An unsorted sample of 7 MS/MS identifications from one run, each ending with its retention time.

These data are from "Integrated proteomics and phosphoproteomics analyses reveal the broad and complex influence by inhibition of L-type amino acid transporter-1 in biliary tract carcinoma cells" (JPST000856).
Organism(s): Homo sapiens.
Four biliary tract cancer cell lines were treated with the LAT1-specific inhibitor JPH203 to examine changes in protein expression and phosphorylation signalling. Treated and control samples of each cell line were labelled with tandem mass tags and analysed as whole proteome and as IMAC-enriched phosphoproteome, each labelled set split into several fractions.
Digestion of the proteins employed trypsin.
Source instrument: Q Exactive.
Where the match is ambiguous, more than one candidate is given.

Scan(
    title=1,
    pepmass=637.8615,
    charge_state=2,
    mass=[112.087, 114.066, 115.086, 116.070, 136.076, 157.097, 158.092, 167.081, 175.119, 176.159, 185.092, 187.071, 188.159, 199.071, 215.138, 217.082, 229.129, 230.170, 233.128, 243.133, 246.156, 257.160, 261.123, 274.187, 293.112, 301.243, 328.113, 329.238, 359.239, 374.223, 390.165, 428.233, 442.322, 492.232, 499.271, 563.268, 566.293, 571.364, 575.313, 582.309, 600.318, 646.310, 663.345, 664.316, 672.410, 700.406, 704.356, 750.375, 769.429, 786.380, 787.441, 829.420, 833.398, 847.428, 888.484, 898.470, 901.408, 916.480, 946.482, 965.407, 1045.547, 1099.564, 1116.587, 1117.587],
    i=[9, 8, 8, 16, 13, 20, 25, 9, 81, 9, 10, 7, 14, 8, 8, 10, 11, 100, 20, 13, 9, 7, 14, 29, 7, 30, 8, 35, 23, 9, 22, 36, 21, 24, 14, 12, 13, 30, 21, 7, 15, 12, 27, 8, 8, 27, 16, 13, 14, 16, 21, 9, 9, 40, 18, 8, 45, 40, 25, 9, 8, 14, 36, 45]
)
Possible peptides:
1. (+229.16)-VLEESELAR (0.99)
Marked peaks: 175.119 (y(1)), 246.156 (y(2)), 359.239 (y(3)), 575.313 (y(5)), 704.356 (y(6)), 833.398 (y(7)), 946.482 (y(8)), 329.238 (b(1)), 442.322 (b(2)), 571.364 (b(3)), 700.406 (b(4)), 787.441 (b(5)), 916.480 (b(6)), 158.092 (y(1)-NH3), 229.129 (y(2)-NH3), 769.429 (b(5)-H2O), 898.470 (b(6)-H2O), 301.243 (a(1)), 672.410 (a(4)), 888.484 (a(6)), 112.087 (R-NH3 immonium), 230.170 (cleaved tag)
Retention time: 77.7 min

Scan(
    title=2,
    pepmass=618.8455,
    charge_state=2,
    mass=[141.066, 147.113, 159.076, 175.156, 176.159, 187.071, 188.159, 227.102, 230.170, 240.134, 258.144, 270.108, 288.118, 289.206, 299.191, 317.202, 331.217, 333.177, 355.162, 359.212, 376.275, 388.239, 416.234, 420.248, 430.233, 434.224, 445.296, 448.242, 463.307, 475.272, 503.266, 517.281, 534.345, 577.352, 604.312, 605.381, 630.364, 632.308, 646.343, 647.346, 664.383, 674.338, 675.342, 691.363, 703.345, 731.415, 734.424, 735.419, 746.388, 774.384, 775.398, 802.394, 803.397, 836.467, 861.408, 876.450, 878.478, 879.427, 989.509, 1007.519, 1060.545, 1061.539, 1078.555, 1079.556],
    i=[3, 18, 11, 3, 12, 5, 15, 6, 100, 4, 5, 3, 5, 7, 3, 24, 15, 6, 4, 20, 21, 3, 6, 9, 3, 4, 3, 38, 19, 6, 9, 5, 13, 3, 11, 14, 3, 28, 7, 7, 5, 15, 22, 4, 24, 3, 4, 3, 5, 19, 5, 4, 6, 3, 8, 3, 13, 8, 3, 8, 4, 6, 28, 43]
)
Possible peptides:
1. (+229.16)-EGSEAASK(+229.16) (0.99)
Marked peaks: 376.275 (y(1)), 463.307 (y(2)), 534.345 (y(3)), 605.381 (y(4)), 734.424 (y(5)), 878.478 (y(7)), 359.212 (b(1)), 416.234 (b(2)), 503.266 (b(3)), 632.308 (b(4)), 703.345 (b(5)), 774.384 (b(6)), 861.408 (b(7)), 445.296 (y(2)-H2O), 331.217 (a(1)), 388.239 (a(2)), 475.272 (a(3)), 604.312 (a(4)), 746.388 (a(6)), 270.108 (int SEA-H2O), 288.118 (int SEA), 230.170 (cleaved tag)
Retention time: 40.5 min

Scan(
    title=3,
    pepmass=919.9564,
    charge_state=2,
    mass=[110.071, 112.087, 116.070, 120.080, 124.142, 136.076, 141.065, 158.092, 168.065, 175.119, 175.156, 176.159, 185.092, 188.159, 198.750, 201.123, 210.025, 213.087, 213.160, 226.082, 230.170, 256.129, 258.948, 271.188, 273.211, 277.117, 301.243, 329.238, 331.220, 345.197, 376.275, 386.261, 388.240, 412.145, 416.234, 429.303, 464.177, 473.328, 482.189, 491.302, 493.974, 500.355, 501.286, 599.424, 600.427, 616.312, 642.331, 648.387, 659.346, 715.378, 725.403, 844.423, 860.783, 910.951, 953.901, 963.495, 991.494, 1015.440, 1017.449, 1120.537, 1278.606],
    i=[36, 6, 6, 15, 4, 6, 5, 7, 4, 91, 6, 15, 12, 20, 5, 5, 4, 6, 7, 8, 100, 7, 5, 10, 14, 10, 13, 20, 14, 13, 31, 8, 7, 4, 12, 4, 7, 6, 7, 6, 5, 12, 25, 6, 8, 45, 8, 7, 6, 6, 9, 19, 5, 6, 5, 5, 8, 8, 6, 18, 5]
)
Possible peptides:
1. (+229.16)-VGDDVEFEVSSDRR (0.99)
Marked peaks: 175.119 (y(1)), 331.220 (y(2)), 329.238 (b(1)), 386.261 (b(2)), 501.286 (b(3)), 616.312 (b(4)), 715.378 (b(5)), 844.423 (b(6)), 991.494 (b(7)), 1120.537 (b(8)), 158.092 (y(1)-NH3), 301.243 (a(1)), 963.495 (a(7)), 910.951 (p-H2O 2+), 112.087 (R-NH3 immonium), 120.080 (F immonium), 230.170 (cleaved tag)
Retention time: 77.5 min

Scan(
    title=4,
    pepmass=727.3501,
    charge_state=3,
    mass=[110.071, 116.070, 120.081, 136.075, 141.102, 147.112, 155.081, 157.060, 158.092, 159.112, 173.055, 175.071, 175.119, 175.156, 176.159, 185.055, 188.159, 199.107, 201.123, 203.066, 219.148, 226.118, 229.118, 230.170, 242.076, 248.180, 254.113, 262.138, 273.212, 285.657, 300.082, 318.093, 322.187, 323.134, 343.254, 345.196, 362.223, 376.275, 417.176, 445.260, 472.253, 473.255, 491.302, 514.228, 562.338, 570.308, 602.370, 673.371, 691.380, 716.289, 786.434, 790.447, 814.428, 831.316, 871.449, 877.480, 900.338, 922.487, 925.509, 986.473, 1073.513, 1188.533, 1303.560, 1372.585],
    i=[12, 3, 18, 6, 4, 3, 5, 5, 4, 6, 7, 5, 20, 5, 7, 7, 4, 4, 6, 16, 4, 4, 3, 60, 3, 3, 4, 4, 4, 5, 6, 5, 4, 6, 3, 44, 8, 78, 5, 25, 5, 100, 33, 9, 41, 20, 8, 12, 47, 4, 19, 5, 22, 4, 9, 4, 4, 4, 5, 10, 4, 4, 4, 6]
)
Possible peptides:
1. (+229.16)-DQPPFGDSDDSVEADK(+229.16) (0.99)
Marked peaks: 376.275 (y(1)), 491.302 (y(2)), 562.338 (y(3)), 691.380 (y(4)), 790.447 (y(5)), 877.480 (y(6)), 345.196 (b(1)), 473.255 (b(2)), 570.308 (b(3)), 814.428 (b(5)), 871.449 (b(6)), 986.473 (b(7)), 1073.513 (b(8)), 1188.533 (b(9)), 1303.560 (b(10)), 673.371 (y(4)-H2O), 1372.585 (b(11)-H2O), 445.260 (a(2)), 786.434 (a(5)), 173.055 (int GD), 175.071 (int DS-CO), 185.055 (int DS-H2O), 201.123 (int VE-CO), 203.066 (int DS), 226.118 (int QP), 229.118 (int VE), 300.082 (int DSD-H2O), 318.093 (int DSD), 417.176 (int PFGD), 514.228 (int PPFGD), 120.081 (F immonium), 230.170 (cleaved tag)
Retention time: 82.5 min

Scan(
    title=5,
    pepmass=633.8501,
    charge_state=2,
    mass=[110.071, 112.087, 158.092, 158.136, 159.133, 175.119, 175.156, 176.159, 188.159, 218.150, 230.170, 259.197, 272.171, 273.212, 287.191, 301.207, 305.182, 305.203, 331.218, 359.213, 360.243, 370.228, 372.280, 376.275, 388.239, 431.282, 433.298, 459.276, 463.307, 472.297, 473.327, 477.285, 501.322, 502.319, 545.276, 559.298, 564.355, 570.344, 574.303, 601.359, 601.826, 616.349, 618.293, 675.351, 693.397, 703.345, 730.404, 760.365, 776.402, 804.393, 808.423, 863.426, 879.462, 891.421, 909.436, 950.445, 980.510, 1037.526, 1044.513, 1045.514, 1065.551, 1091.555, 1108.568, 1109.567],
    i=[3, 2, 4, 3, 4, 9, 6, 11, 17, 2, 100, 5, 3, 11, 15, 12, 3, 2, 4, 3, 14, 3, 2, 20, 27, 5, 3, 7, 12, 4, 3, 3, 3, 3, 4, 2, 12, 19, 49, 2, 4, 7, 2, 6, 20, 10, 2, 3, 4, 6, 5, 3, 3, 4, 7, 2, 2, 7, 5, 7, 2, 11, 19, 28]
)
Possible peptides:
1. (+229.16)-GTADETSK(+229.16) (0.99)
Marked peaks: 376.275 (y(1)), 463.307 (y(2)), 564.355 (y(3)), 693.397 (y(4)), 808.423 (y(5)), 879.462 (y(6)), 980.510 (y(7)), 287.191 (b(1)), 388.239 (b(2)), 459.276 (b(3)), 574.303 (b(4)), 703.345 (b(5)), 804.393 (b(6)), 891.421 (b(7)), 370.228 (b(2)-H2O), 259.197 (a(1)), 360.243 (a(2)), 431.282 (a(3)), 675.351 (a(5)), 776.402 (a(6)), 863.426 (a(7)), 230.170 (cleaved tag)
Retention time: 40.2 min

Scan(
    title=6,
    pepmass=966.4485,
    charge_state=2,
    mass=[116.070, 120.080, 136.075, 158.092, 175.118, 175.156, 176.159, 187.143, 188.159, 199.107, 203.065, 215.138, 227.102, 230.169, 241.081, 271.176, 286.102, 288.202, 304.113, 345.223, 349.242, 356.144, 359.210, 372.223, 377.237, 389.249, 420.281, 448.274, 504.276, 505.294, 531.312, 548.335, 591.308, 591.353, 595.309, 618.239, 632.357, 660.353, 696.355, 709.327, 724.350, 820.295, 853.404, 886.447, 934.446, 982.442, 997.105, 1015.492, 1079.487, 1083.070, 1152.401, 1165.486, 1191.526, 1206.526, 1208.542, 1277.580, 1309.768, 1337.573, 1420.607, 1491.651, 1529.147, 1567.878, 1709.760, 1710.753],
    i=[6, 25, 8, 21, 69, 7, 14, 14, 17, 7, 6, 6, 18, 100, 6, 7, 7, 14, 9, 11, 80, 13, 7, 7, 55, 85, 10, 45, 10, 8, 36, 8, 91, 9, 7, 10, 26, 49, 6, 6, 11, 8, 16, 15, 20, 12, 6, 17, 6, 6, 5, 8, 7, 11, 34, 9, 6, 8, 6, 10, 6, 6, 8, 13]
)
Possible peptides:
1. (+229.16)-FAM(+15.99)EPEEFDSDTLR (0.99)
Marked peaks: 175.118 (y(1)), 288.202 (y(2)), 389.249 (y(3)), 504.276 (y(4)), 591.308 (y(5)), 853.404 (y(7)), 982.442 (y(8)), 1208.542 (y(10)), 1337.573 (y(11)), 377.237 (b(1)), 448.274 (b(2)), 595.309 (b(3)), 724.350 (b(4)), 1079.487 (b(7)), 158.092 (y(1)-NH3), 271.176 (y(2)-NH3), 372.223 (y(3)-NH3), 1491.651 (y(13)-CH4SO), 531.312 (b(3)-CH4SO), 660.353 (b(4)-CH4SO), 886.447 (b(6)-CH4SO), 1015.492 (b(7)-CH4SO), 1277.580 (b(9)-CH4SO), 349.242 (a(1)), 420.281 (a(2)), 696.355 (a(4)), 934.446 (p-CH4SO 2+), 187.143 (int TL-CO), 199.107 (int EP-CO), 203.065 (int DS), 215.138 (int TL), 227.102 (int EP), 286.102 (int SDT-H2O), 304.113 (int SDT), 356.144 (int EPE), 618.239 (int PEEFD), 120.080 (F immonium), 230.169 (cleaved tag)
Retention time: 97.0 min

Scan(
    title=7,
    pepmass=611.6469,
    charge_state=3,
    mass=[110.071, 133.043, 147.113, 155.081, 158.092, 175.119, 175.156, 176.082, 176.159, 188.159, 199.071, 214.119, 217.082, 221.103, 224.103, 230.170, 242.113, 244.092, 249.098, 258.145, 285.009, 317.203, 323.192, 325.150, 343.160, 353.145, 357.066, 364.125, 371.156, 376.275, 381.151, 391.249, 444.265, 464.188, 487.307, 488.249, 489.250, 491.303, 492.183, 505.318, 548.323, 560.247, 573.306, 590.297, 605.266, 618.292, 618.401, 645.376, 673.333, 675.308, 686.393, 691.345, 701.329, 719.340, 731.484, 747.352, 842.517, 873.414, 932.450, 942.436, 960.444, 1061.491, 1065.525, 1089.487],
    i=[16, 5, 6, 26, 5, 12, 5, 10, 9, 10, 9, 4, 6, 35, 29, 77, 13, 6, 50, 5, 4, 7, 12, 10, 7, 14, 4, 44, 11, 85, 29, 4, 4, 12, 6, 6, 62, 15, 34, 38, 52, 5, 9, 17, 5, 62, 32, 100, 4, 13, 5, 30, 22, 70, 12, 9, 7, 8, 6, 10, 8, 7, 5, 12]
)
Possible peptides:
1. (+229.16)-SGDETPGSEVPGDK(+229.16) (0.99)
Marked peaks: 376.275 (y(1)), 491.303 (y(2)), 548.323 (y(3)), 645.376 (y(4)), 323.192 (y(4) 2+), 317.203 (b(1)), 489.250 (b(3)), 618.292 (b(4)), 719.340 (b(5)), 873.414 (b(7)), 960.444 (b(8)), 1089.487 (b(9)), 701.329 (b(5)-H2O), 942.436 (b(8)-H2O), 590.297 (a(4)), 691.345 (a(5)), 932.450 (a(8)), 1061.491 (a(9)), 155.081 (int PG), 199.071 (int SE-H2O), 217.082 (int SE), 224.103 (int PGS-H2O), 242.113 (int PGS), 343.160 (int TPGS), 371.156 (int PGSE), 230.170 (cleaved tag)
Retention time: 61.4 min